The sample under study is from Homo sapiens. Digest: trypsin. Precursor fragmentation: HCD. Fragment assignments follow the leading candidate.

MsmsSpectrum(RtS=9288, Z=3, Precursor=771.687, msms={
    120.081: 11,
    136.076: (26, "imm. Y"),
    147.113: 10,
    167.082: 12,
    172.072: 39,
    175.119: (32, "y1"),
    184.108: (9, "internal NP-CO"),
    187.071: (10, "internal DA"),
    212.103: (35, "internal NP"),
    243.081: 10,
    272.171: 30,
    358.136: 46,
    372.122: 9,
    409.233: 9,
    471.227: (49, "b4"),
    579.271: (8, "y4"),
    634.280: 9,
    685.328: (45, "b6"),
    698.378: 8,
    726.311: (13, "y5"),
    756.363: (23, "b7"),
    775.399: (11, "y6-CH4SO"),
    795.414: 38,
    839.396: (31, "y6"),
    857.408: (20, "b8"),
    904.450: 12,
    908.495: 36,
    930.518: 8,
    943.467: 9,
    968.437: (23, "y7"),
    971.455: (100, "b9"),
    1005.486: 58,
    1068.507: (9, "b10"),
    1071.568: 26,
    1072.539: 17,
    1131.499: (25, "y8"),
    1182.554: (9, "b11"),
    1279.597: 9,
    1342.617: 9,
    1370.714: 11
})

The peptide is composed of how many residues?
19 amino acid residues.

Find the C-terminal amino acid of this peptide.
The residue is arginine (R).

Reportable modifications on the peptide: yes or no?
Yes (oxidation on M15 and carbamidomethylation on C16).

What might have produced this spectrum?
RAQDVDATNPNYEIM(+15.99)C(+57.02)MIR (85%); RAQDVDATNPNYEIMC(+57.02)M(+15.99)IR (10%)
Same sequence; the site is what is uncertain.

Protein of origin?
Kinesin-like protein KIF2A (KIF2A, O00139), residues 184 to 202.

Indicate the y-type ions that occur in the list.
y1, y4, y5, y6, y7 and y8.

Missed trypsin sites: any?
The sequence shows 1: after R1.